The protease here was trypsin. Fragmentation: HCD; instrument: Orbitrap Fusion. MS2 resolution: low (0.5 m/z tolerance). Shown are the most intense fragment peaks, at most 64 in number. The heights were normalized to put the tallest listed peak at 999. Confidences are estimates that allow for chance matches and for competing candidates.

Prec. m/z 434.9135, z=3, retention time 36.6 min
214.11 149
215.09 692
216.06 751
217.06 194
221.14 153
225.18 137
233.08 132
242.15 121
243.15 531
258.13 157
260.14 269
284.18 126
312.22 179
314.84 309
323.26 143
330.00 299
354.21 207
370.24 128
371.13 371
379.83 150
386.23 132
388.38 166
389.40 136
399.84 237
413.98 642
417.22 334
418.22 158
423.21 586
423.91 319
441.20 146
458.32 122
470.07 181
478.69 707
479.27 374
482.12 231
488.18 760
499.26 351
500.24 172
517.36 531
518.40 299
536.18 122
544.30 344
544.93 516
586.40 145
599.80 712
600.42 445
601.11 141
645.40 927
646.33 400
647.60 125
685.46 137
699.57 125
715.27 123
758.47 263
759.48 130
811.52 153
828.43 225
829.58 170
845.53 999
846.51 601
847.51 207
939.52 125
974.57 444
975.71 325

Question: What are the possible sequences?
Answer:
- SQIESIKEQLK | 0.99

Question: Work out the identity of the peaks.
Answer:
ion	m/z
b2 or y5 3+	216.06
y2	260.14
b3-NH3	312.22
y5 2+	323.26
b6 2+	330.00
y3-H2O	370.24
y6 2+	379.83
y3	388.38
y7 2+	423.21
b4-NH3	441.20
b4 or b8 2+	458.32
y8 2+	488.18
y4	517.36
y9 2+	544.30
y5	645.40
y5 isotope	646.33
y6	758.47
y6 isotope	759.48
y7	845.53
y7 isotope	846.51
y8	974.57
y8 isotope	975.71

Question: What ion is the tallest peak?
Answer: m/z 845.53 is due to y7, that is, the last 7 residues (SIKEQLK), charge 1+.

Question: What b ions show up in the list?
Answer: b6.

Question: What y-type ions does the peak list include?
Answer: y2, y3, y4, y5, y6, y7, y8 and y9.